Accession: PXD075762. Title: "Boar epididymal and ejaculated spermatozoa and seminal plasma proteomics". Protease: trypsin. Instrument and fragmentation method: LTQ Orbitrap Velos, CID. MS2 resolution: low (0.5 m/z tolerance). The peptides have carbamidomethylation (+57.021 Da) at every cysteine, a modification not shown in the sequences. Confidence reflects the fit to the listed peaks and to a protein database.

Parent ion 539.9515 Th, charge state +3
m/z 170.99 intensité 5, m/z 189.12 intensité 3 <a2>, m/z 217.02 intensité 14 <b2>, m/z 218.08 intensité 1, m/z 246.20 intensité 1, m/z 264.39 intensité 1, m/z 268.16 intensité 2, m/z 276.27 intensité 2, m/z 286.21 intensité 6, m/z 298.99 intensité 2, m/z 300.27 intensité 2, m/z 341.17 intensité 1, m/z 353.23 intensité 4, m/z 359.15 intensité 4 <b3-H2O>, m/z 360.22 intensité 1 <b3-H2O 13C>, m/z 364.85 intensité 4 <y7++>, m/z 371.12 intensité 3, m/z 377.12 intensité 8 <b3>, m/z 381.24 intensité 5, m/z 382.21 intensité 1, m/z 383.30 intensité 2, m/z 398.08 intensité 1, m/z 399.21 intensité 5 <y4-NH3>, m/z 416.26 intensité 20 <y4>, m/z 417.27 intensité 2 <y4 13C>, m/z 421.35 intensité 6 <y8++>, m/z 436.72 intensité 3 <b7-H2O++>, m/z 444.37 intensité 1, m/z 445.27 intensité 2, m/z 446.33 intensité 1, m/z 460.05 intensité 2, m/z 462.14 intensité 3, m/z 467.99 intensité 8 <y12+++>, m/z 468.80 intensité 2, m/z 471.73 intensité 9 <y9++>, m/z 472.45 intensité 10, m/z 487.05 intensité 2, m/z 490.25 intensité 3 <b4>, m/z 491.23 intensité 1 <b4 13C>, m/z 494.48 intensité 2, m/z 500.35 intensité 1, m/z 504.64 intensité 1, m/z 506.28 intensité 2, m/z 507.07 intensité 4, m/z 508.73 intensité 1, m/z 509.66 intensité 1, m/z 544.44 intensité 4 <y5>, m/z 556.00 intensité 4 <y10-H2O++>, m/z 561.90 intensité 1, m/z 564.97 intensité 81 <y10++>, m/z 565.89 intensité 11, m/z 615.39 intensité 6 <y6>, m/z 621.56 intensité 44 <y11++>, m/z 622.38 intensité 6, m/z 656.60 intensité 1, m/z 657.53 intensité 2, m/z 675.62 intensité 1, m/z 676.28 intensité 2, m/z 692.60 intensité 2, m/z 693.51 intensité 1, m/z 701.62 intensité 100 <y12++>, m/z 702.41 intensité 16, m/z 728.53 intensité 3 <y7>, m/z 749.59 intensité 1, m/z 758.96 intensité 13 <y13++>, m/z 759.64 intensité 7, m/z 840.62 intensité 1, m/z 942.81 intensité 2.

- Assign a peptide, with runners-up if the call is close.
  TDCIWTILAKPGSR - 99%

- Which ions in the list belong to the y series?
  y4, y5, y6, y7, y8, y9, y10, y11, y12 and y13.

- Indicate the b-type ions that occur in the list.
  b2, b3 and b4.

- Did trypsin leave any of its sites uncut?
  The peptide contains none.